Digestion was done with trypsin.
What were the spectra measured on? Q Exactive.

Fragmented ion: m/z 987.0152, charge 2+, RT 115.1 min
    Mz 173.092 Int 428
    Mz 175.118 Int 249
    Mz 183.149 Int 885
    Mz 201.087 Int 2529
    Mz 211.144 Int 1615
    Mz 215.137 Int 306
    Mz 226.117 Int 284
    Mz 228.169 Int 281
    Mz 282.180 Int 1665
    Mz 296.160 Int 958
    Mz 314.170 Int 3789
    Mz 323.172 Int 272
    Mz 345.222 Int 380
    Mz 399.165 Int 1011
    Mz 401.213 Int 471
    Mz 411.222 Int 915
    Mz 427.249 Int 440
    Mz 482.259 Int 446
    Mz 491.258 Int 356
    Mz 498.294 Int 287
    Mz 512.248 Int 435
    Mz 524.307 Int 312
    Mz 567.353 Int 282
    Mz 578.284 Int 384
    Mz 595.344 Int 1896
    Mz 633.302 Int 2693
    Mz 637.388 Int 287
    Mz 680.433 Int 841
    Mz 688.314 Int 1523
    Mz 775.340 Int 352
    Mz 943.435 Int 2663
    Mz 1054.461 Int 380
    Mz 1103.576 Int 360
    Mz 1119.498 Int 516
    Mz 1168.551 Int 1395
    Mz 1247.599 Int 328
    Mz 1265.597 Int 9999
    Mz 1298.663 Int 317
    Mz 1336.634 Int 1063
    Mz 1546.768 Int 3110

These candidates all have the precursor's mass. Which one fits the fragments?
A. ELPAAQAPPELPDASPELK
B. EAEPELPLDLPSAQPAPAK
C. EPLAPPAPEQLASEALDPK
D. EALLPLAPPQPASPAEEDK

Candidate D: EALLPLAPPQPASPAEEDK. Count of matched b and y ions: 2 for A, 1 for B, 1 for C and 13 for D.

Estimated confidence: very high
Fragment annotation: 173.092 -> a2; 183.149 -> int(LP-CO); 201.087 -> b2; 211.144 -> int(LP); 226.117 -> int(PQ); 282.180 -> int(PLA); 296.160 -> b3-H2O; 314.170 -> b3; 323.172 -> int(PPQ); 427.249 -> b4; 491.258 -> int(PPQPA); 524.307 -> b5; 633.302 -> y12^2; 637.388 -> b6; 688.314 -> y6; 775.340 -> y7; 943.435 -> y9; 1054.461 -> y10-NH3; 1168.551 -> y11; 1265.597 -> y12; 1336.634 -> y13; 1546.768 -> y15